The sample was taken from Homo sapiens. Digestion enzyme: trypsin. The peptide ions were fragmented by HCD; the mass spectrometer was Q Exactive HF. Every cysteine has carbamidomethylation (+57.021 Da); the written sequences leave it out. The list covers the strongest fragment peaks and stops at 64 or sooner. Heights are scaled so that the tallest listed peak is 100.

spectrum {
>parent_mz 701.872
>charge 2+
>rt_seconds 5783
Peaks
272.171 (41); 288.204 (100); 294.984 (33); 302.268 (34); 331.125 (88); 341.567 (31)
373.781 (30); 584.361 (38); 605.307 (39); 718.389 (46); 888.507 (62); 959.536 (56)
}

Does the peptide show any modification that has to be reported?
Yes, the peptide carries acetylation on K6.

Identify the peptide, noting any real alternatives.
SQDLAK[Acetyl]IMADIR
Assignment confidence: almost certain, 99%

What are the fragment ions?
288.204 is y2, 605.307 is y5, 718.389 is y6, 888.507 is y7, 959.536 is y8, 331.125 is b3